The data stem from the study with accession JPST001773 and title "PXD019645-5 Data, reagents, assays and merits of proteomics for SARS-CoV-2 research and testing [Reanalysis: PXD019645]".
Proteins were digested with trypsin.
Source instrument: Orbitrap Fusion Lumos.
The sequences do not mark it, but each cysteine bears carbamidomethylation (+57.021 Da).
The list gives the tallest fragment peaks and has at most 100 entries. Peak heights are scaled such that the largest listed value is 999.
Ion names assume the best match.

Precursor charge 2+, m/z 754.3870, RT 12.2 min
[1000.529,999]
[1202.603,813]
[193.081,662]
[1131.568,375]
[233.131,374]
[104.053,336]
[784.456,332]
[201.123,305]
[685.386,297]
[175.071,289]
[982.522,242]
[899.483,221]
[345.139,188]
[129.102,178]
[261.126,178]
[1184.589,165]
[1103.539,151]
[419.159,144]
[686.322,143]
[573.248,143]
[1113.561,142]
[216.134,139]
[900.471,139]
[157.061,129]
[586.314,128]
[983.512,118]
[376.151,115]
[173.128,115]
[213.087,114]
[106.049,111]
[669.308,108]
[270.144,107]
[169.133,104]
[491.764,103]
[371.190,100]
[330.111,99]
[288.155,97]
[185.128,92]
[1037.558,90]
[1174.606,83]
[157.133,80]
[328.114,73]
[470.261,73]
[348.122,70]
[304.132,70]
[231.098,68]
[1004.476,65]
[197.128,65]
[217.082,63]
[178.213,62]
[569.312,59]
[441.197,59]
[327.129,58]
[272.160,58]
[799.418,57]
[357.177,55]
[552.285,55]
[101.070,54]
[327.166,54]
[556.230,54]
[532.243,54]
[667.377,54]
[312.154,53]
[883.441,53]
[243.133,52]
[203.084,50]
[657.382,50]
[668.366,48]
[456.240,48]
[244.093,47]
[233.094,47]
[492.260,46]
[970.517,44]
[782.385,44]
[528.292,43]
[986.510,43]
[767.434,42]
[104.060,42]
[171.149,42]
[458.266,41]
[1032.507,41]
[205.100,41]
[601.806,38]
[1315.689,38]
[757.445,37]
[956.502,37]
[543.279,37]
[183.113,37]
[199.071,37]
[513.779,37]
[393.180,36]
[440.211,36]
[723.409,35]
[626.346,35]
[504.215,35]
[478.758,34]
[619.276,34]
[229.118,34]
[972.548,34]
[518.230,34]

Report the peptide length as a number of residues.
14 residues.

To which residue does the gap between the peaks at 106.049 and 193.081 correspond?
gap=87.032; residue=serine (S); residue mass=87.032

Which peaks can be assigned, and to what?
1000.529: b9, 1202.603: b11, 193.081: y2, 1131.568: b10, 104.053: immonium M, 784.456: b7, 201.123: int LS, 685.386: b6, 175.071: y2-H2O, 982.522: b9-H2O, 899.483: b8, 1184.589: b11-H2O, 419.159: int DTMA, 1113.561: b10-H2O, 216.134: b2, 586.314: b5, 173.128: int LS-CO, 106.049: y1, 491.764: b9-H2O++, 371.190: int LEQ, 330.111: int DTM-H2O, 288.155: y3-H2O, 185.128: int AL, 1174.606: a11, 157.133: int AL-CO, 470.261: int LEQV, 348.122: int DTM, 304.132: int TMA, 217.082: int DT, 272.160: int ALS, 357.177: int EQV, 101.070: immonium Q, 667.377: b6-H2O, 243.133: int LE, 203.084: int MA, 668.366: b6-NH3, 233.094: int TM, 767.434: b7-NH3, 1032.507: y10-H2O, 205.100: int TM-CO, 601.806: b11++, 1315.689: b12, 183.113: int LS-H2O, 199.071: int DT-H2O

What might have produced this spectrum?
SKLEQVVDTMALSS
Match probability: 0.99